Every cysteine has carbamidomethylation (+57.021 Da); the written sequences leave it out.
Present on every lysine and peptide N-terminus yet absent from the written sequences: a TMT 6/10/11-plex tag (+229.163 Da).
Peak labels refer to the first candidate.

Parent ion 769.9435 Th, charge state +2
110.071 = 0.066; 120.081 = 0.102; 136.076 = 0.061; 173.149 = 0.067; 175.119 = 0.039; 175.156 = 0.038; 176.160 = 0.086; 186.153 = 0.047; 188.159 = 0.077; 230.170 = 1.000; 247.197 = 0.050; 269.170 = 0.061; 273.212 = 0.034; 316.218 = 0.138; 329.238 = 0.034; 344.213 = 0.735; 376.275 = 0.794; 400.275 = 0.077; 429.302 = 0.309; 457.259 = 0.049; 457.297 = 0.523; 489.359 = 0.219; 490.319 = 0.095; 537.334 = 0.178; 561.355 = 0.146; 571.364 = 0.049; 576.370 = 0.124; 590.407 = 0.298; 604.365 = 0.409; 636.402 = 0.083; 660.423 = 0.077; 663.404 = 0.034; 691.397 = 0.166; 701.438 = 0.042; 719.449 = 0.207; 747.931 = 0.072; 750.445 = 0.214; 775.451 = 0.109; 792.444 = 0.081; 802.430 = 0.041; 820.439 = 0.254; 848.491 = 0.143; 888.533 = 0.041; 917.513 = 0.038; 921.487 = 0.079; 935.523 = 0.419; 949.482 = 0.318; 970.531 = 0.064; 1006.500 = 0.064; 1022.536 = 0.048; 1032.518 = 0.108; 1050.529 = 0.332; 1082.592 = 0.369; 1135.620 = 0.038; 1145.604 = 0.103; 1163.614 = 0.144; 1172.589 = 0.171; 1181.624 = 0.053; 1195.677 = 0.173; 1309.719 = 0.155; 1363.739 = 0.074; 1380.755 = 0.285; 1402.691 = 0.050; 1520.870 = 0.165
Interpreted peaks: 120.08 Imm-F | 230.17 whole tag | 316.22 a1 | 344.21 b1 | 376.28 y1 | 429.30 a2 | 457.30 b2 | 489.36 y2 | 576.37 a3 | 590.41 y3 | 604.37 b3 | 663.40 a4 | 691.40 b4 | 701.44 y4-H2O | 719.45 y4 | 792.44 a5 | 802.43 b5-H2O | 820.44 b5 | 848.49 y5 | 917.51 y6-H2O | 921.49 a6 | 935.52 y6 | 949.48 b6 | 1022.54 a7 | 1032.52 b7-H2O | 1050.53 b7 | 1082.59 y7 | 1135.62 a8 | 1145.60 b8-H2O | 1163.61 b8 | 1195.68 y8
Possible identities:
  NLFSEETIK	99%
Mods: only the fixed ones | Elemental formula: C64[13C]8H117N13[15N]2O21 | Precursor mass error: -2.1 ppm | Share of listed intensity explained: 73% | Bond coverage: 8 of 8 | Residues the ladder does not order: none

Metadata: In terms of species, the sample is from Staphylococcus aureus. Cells or lysate treated with ticagrelor doses, heated across a temperature range; soluble protein collected, processed by modified SP3, trypsin-digested, TMT-labelled, analysed by shotgun LC-MS/MS on a Q Exactive Orbitrap. The sample: tmt mix: ticagrelor doses and temperatures (2D thermal proteome profiling). The sample was digested using trypsin. Spectra from Q Exactive.